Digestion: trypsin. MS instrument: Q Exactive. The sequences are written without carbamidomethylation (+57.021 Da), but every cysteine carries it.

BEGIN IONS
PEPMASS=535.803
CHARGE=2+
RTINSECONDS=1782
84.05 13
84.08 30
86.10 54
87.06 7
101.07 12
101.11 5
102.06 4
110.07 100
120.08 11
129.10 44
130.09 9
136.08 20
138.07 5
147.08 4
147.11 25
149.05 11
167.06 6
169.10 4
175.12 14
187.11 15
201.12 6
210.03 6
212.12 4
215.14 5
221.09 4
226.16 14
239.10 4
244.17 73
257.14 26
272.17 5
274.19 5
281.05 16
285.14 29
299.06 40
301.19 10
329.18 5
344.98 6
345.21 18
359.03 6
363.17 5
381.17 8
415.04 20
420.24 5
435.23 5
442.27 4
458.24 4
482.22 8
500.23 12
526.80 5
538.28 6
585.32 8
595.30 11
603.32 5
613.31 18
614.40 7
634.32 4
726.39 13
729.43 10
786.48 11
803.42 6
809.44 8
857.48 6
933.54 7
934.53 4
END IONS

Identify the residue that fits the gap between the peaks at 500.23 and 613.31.
They sit 113.08 apart, and that matches leucine or isoleucine (L/I) (residue mass 113.08).

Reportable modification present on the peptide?
No, nothing to report.

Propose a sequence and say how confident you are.
#1 HFNTIITPK	99%

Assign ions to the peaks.
y1+ at 147.11, y2+ at 244.17, y3+ at 345.21, y7+ at 786.48, y8+ at 933.54, b2+ at 285.14, b4+ at 500.23, b5+ at 613.31, b6+ at 726.39, y1-H2O+ at 129.10, y1-NH3+ at 130.09, y2-H2O+ at 226.16, b3-H2O+ at 381.17, b4-H2O+ at 482.22, b5-H2O+ at 595.30, b7-H2O+ at 809.44, a2+ at 257.14, a5+ at 585.32, precursor-H2O++ at 526.80, int. TI at 215.14, int. NTI at 329.18, int. FNT at 363.17, int. NTII at 442.27, Imm-K-NH3 at 84.08, Imm-L/I at 86.10, Imm-N at 87.06, Imm-K at 101.11, Imm-H at 110.07, Imm-F at 120.08

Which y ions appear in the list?
y1, y2, y3, y7 and y8.

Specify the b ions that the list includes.
b2, b4, b5 and b6.

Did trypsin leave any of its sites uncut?
No missed sites.